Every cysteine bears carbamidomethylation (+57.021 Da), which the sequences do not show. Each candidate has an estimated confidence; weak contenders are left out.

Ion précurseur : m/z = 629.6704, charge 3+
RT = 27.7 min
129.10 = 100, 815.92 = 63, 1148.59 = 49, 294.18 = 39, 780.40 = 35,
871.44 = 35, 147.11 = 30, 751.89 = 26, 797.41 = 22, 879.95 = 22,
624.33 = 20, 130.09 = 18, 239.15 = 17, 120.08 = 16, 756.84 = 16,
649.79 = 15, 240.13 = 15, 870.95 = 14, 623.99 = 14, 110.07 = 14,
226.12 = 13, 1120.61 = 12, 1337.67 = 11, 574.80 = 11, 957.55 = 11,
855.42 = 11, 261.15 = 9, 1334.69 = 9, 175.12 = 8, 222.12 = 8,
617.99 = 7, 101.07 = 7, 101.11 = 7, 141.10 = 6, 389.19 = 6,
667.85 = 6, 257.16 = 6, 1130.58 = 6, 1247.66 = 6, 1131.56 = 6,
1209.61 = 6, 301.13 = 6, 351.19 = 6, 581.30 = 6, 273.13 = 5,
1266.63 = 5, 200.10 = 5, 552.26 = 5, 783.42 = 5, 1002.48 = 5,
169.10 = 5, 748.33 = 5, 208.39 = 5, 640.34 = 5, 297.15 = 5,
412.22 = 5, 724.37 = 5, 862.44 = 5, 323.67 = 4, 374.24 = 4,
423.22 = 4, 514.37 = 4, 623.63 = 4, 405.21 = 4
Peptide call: KQAGPASVPLRTEEEFK (99%)
Mods: none
Calculated monoisotopic mass: 1885.9898 Da
Precursor error: -0.2 ppm
Measured neutral mass: 1885.989 Da
Annotated peaks: y1 147.11, y2 294.18, y3 423.22, y4 552.26, y9 1148.59, y9²⁺ 574.80, y10 1247.66, y10²⁺ 624.33, y11 1334.69, y11²⁺ 667.85, y13²⁺ 751.89, y14²⁺ 780.40, y15²⁺ 815.92, y16²⁺ 879.95, b2 257.16, b7 640.34, b15²⁺ 797.41, b16²⁺ 870.95, y1-H2O 129.10, y1-NH3 130.09, y3-H2O 405.21, y9-H2O 1130.58, y9-NH3 1131.56, y16-NH3²⁺ 871.44, b2-H2O 239.15, b2-NH3 240.13, b2-H2O²⁺ 120.08, b16-NH3²⁺ 862.44, a1 101.11, precursor-NH3³⁺ 623.99, internal PA-CO 141.10, internal PA 169.10, internal QA 200.10, internal AGP 226.12, internal AGPA 297.15, immonium Q 101.07

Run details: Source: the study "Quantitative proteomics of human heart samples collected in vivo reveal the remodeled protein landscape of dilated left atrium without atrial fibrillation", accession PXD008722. Source species: Homo sapiens. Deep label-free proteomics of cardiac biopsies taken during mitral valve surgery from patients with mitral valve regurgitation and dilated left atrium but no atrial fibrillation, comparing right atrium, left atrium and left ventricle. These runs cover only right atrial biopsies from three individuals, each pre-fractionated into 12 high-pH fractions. Protease for the digest: trypsin. These are HCD spectra acquired on Q Exactive.